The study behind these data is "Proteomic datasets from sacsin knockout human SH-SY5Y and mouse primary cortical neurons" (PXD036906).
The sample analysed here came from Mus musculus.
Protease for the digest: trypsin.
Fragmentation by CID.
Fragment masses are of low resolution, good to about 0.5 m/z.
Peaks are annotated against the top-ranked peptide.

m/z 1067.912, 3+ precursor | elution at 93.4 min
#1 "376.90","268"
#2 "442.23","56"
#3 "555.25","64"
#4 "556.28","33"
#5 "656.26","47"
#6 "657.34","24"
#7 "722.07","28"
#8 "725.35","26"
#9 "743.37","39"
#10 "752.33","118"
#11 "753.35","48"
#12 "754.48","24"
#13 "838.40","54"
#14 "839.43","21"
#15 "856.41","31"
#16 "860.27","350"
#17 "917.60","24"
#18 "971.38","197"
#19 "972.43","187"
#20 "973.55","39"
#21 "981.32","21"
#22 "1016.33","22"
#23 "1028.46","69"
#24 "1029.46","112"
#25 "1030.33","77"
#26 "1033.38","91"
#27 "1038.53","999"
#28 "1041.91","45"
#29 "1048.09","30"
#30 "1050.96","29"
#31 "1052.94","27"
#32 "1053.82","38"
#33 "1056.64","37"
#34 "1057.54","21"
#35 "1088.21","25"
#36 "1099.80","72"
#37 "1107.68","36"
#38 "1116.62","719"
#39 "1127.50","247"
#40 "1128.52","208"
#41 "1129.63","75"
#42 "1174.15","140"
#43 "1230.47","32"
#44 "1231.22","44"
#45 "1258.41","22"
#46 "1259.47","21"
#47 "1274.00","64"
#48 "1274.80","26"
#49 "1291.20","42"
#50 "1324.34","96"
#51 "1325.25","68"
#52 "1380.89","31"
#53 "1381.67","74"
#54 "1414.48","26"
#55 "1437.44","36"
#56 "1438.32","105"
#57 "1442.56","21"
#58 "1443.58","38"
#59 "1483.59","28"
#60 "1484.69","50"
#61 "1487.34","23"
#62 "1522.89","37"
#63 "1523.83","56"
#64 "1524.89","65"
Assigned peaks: 752.33 is y4, 376.90 is y4++, 1442.56 is y10, 860.27 is y12++, 1324.34 is y22++, 442.23 is b2, 555.25 is b3, 656.26 is b4, 743.37 is b5, 856.41 is b6, 971.38 is b7, 1028.46 is b8, 1127.50 is b9, 1483.59 is b13, 838.40 is b6-H2O, 1029.46 is y16-NH3++ or y16-H2O++, 657.34 is b4 M+1, 753.35 is y4 M+1, 839.43 is b6-H2O M+1, 1128.52 is b9 M+1
Best match: [TMT6plex]-VLLTSIDGVPGSDYINANYIDGYRK[TMT6plex] [firm]
Modifications: a TMT 6/10/11-plex tag on the N-terminus and a TMT 6/10/11-plex tag on K25
Elemental formula: C139[13C]8H231N33[15N]2O44
Calculated monoisotopic mass: 3200.7123 Da
Share of listed intensity explained: 36%
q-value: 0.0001
From protein: Receptor-type tyrosine-protein phosphatase F (Ptprf, A2A8L5)
Protein positions: 1383-1407
Species: Mus musculus
Observed mass: 3200.714 Da